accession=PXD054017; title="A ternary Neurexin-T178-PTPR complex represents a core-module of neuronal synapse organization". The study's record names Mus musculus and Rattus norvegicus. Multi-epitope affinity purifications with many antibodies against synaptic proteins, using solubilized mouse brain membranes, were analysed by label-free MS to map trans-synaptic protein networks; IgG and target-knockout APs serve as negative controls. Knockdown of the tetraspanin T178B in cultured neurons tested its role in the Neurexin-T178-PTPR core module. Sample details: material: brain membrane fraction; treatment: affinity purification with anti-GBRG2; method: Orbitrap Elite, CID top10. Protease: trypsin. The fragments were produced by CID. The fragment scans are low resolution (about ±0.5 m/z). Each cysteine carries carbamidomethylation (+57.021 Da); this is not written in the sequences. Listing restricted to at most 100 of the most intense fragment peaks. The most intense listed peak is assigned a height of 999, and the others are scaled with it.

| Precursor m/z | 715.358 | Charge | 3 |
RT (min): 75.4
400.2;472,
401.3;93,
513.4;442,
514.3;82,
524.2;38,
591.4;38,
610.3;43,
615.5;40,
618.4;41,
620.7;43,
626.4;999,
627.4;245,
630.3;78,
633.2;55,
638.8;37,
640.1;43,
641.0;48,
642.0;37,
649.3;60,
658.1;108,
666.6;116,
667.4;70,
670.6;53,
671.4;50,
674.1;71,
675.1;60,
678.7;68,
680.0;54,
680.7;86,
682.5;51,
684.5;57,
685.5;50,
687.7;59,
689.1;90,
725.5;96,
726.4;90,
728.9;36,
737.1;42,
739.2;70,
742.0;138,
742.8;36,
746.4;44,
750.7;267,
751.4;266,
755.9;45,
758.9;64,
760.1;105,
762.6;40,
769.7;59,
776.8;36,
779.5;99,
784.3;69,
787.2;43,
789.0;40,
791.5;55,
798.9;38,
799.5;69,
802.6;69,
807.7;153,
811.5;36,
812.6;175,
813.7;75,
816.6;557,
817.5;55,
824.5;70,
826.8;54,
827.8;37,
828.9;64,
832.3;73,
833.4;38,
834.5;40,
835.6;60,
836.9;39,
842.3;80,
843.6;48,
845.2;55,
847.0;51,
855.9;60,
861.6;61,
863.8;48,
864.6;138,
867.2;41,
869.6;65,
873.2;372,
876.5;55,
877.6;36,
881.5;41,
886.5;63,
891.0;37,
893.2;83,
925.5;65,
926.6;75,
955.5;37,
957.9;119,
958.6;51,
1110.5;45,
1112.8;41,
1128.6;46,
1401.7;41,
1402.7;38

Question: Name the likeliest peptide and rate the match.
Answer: SFMSANTFGNAGFSVLLPGAR
Posterior probability: 0.99

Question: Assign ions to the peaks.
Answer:
* 400.2 = y4
* 401.3 = y4 13C
* 513.4 = y5
* 514.3 = y5 13C
* 524.2 = b5
* 626.4 = y6
* 627.4 = y6 13C
* 658.1 = b13-H2O 2+
* 666.6 = b13 2+
* 725.5 = y7
* 739.2 = b7
* 760.1 = b15 2+
* 812.6 = y8
* 813.7 = y8 13C
* 816.6 = b16 2+
* 873.2 = b17 2+
* 886.5 = b8
* 955.5 = y19 2+

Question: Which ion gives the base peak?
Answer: For m/z 626.4, the assignment is y6: the last 6 residues (LLPGAR), charge 1+.

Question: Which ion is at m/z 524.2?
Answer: The signal at m/z 524.2 is annotated b5: the first 5 residues (SFMSA), charge 1+.

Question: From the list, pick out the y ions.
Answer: y4, y5, y6, y7, y8 and y19.

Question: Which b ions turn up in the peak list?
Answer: b5, b7, b8, b13, b15, b16 and b17.